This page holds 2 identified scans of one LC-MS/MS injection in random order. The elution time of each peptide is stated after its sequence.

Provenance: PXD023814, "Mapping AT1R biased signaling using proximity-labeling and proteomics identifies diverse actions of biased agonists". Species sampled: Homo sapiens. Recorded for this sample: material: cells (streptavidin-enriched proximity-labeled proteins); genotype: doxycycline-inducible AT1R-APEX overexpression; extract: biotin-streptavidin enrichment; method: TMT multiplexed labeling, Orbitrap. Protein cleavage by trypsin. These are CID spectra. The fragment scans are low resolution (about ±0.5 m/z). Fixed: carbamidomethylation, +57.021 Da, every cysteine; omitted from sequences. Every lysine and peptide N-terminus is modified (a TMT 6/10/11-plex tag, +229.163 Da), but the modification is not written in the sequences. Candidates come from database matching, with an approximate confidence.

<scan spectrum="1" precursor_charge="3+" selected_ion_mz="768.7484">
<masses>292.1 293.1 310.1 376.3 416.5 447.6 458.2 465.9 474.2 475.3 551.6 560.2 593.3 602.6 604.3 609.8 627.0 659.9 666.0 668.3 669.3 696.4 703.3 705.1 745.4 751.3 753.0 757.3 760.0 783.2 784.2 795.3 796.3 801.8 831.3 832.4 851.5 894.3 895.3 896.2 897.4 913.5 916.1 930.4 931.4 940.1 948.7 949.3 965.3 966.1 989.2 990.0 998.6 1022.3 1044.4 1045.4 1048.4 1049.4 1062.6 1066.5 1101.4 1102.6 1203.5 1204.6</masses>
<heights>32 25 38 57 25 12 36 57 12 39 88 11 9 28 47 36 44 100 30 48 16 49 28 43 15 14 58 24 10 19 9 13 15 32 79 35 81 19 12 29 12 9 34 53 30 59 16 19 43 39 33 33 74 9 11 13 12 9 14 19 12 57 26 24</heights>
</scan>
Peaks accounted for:
y2 +QY 310.1
y7 783.2
y8 +I 896.2
y11 +PPI 1203.5
b2 +EV 458.2
b4 +PL 668.3
b5 +Y 831.3
b6 +V 930.4
b7 +N 1044.4
b8 +G 1101.4
b11²⁺ +PPI 705.1
b16²⁺ 948.7
y2-H2O 292.1
b17-H2O²⁺ 989.2
b15²⁺ or b6-NH3 913.5
b4 isotope 669.3
y7 isotope 784.2
b5 isotope 832.4
y8 isotope 897.4
b6 isotope 931.4
y11 isotope 1204.6
Sequences that fit: {"EVPLYVNGPPIISSEAVQY": 0.99}
Retention time: 49.8 min

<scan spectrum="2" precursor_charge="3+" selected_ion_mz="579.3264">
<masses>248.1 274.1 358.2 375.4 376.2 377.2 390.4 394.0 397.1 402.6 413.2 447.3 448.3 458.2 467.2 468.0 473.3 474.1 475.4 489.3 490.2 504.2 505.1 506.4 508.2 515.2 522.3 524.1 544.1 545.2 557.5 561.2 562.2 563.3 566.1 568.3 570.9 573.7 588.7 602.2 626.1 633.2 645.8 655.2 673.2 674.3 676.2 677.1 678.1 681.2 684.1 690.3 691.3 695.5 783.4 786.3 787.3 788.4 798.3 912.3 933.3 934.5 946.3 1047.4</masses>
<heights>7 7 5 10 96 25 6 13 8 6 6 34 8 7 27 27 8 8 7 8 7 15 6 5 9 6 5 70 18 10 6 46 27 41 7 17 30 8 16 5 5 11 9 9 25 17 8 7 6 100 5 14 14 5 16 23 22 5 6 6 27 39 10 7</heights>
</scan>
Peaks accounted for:
y1 +K 376.2
y2 +A 447.3
y3 +N 561.2
y4 +E 690.3
b3 +QAD 544.1
b5 +LE 786.3
b6 +F 933.3
b7²⁺ +L 524.1
b10²⁺ +ENA 681.2
y4-NH3 673.2
b6-H2O²⁺ 458.2
y1 isotope 377.2
y2 isotope 448.3
Sequences that fit: {"QADLEFLENAK": 0.99}
Retention time: 24.4 min